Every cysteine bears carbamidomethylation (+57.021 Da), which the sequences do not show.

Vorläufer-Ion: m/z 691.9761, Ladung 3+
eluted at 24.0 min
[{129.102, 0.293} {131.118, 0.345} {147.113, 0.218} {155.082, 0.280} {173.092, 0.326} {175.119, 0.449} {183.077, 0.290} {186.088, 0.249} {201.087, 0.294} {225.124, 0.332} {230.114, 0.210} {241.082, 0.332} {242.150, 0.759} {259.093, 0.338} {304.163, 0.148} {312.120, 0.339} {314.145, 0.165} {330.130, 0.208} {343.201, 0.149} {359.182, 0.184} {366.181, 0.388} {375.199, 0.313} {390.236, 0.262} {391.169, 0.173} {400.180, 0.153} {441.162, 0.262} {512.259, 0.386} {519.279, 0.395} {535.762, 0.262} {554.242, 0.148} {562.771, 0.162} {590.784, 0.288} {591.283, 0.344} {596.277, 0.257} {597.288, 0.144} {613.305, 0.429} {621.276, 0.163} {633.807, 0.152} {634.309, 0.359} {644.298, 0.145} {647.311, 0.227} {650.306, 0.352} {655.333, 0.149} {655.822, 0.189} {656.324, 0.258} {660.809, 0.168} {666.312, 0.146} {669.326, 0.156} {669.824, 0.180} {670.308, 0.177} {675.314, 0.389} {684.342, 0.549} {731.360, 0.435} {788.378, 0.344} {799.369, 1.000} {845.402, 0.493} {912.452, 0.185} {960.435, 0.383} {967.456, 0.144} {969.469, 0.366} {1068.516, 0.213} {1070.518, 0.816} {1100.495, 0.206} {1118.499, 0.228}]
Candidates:
#1 EAEELGQQAGTN(+0.98)GGPDQ(+0.98)GSVK | 0.99
Modified residues: deamidation on N12 and deamidation on Q17
Calculated mass: 2072.9134 Da
Precursor error: -3.4 ppm
Backbone bonds with an ion: 11 of 20
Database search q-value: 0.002
Species: Homo sapiens
Observed mass: 2072.906 Da
Stretches of unproven order: E1-A2, E4-A9, G10-T11, G18-V20
Peak labels:
129.102 → y1-H2O+
147.113 → y1+
173.092 → a2+
183.077 → b2-H2O+
201.087 → b2+
230.114 → int. AGT
312.120 → b3-H2O+
314.145 → int. GQQ
330.130 → b3+
366.181 → y7++
390.236 → y4+
441.162 → b4-H2O+
519.279 → y5+
554.242 → b5-H2O+
634.309 → y6+
731.360 → y7+
788.378 → y8+
799.369 → y17-H2O++
845.402 → y9+
960.435 → y10+
1100.495 → y12-H2O+
1118.499 → y12+

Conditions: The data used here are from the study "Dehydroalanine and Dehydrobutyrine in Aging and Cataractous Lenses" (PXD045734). Species sampled: Homo sapiens. Sample details: material: lens fiber cells; extract: urea-insoluble fraction. Protein digestion was performed with trypsin. Instrument used: Q Exactive. Fragmentation used: HCD.